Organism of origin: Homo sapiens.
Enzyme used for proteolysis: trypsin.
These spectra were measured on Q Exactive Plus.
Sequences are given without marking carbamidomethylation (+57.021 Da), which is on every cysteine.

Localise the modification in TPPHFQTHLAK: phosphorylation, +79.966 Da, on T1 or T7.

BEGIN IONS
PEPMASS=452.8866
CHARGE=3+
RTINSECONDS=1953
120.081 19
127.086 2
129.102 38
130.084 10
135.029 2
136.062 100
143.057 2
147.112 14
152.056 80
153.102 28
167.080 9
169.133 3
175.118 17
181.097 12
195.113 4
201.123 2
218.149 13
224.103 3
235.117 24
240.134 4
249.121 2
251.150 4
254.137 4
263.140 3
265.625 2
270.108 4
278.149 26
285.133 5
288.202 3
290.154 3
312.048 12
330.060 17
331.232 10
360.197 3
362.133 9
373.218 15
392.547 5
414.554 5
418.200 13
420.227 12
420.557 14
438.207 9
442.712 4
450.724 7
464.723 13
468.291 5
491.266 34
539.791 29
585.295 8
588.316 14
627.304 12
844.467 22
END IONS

Evidence: y(8)++ at 491.266, y(9)++ at 539.791 and y(7) at 844.467. Fits T1. Does not fit T7. Answer: T1 (T(+79.97)PPHFQTHLAK).

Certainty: 0.99
Peak identities:
129.102: y(1)-H2O
491.266: y(8)++
539.791: y(9)++
278.149: b(3)-H3PO4
844.467: y(7)
120.081: immonium F
147.112: y(1)
588.316: y(10)++
420.557: prec-H3PO4+++ isotope
218.149: y(2)
464.723: b(8)-H3PO4++
420.227: prec-H3PO4+++
181.097: b(2)-H3PO4
331.232: y(3)
130.084: y(1)-NH3
392.547: y(10)+++
468.291: y(4)
360.197: y(9)+++
201.123: y(2)-NH3